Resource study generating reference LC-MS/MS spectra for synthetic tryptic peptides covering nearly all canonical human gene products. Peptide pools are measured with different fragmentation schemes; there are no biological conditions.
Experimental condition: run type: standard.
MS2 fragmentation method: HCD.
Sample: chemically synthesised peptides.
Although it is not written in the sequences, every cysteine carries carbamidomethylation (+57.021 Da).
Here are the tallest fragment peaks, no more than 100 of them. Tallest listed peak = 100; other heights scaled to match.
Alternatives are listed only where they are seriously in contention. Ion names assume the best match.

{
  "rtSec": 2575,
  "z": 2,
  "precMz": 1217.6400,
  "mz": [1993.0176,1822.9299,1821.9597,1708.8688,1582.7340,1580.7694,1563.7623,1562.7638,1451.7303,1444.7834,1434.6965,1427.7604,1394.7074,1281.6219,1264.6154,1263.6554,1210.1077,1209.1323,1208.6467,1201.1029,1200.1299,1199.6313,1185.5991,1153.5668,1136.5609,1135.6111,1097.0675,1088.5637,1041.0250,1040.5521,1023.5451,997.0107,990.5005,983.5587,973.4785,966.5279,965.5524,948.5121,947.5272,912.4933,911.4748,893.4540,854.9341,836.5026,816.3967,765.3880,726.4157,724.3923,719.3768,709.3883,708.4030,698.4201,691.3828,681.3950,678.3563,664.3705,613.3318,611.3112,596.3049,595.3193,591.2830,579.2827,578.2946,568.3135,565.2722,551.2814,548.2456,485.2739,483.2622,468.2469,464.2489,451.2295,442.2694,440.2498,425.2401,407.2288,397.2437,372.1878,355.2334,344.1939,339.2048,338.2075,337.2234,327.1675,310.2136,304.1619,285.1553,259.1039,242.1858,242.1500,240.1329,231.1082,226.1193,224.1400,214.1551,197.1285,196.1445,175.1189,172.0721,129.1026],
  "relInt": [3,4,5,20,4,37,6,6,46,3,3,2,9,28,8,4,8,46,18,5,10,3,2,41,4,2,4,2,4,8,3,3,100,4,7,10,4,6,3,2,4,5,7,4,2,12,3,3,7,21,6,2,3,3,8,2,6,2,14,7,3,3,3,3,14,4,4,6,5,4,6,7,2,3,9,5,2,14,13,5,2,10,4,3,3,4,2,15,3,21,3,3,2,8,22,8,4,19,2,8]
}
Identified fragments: 175.1189 is y1; 304.1619 is y2; 451.2295 is y3; 565.2722 is y4; 678.3563 is y5; 765.3880 is y6; 893.4540 is y7; 990.5005 is y8; 1153.5668 is y9; 1281.6219 is y10; 1394.7074 is y11; 1451.7303 is y12; 1580.7694 is y13; 1708.8688 is y14; 854.9341 is y14^2+; 1821.9597 is y15; 911.4748 is y15^2+; 1993.0176 is y17; 997.0107 is y17^2+; 1097.0675 is y19^2+; 242.1500 is b2; 355.2334 is b3; 442.2694 is b4; 613.3318 is b6; 726.4157 is b7; 983.5587 is b9; 1444.7834 is b13; 548.2456 is y4-17; 973.4785 is y8-17; 1434.6965 is y12-17; 1562.7638 is y13-18; 1088.5637 is y19-17^2+; 224.1400 is b2-18; 337.2234 is b3-18; 338.2075 is b3-17; 425.2401 is b4-17; 595.3193 is b6-18; 596.3049 is b6-17; 708.4030 is b7-18; 709.3883 is b7-17; 836.5026 is b8-18; 965.5524 is b9-18; 966.5279 is b9-17; 1023.5451 is b10-17; 1427.7604 is b13-17; 214.1551 is a2; 698.4201 is a7; 1208.6467 is p-18^2+; 1209.1323 is p-17^2+; 172.0721 is int(GN); 226.1193 is int(PQ); 242.1858 is int(LK); 259.1039 is int(SGN); 285.1553 is int(GNL); 372.1878 is int(LSGN); 485.2739 is int(NLKE); 1563.7623 is y13-18 M+1
Top candidate: QLLSGNLKEGLQYPQSLNFER - 0.99
Formula: C108H172N30O34
Precursor error: +0.1 ppm
Cleavages seen: 18 of 20
Stretches of unproven order: Q1-L2, G5-N6